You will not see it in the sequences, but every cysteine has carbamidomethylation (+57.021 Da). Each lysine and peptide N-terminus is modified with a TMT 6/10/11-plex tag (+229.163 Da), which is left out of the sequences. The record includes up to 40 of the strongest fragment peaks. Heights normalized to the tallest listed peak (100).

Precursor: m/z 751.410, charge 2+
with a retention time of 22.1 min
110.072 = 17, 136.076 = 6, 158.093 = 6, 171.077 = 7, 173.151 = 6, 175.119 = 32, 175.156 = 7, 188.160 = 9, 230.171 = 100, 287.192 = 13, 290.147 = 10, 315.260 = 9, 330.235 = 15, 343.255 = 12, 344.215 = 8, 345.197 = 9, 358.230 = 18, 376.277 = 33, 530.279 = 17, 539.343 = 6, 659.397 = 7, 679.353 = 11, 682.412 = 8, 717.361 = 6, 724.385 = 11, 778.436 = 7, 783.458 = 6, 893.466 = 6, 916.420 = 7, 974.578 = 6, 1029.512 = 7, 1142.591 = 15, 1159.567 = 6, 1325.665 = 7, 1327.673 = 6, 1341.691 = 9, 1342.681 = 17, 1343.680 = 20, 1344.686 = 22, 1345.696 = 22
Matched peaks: 376.28 y1+ +K, 778.44 y4+ +LCE, 893.47 y5+ +D, 1159.57 y7+ +HE, 343.26 b1+ +L, 724.39 b4+ +HED, 315.26 a1+, 110.07 imm H, 230.17 whole tag
Best candidate: LHEDLCEK - high, 99%
Elemental formula: C59[13C]8H110N14[15N]2O20S | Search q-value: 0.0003 | Source protein: Leucine-rich repeat-containing protein 47 (LRRC47, Q8N1G4) | Location: 362-369 | Measured neutral mass: 1500.805 Da

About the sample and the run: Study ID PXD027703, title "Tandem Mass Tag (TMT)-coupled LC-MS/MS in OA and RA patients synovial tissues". The specimen is from Homo sapiens. The sample: run type: fraction series; material: synovial tissue; mixed groups: rheumatoid arthritis pools and osteoarthritis pools; extract: high pH reversed-phase peptide fraction. The protease used was trypsin. Spectra from Q Exactive, fragmentation method HCD.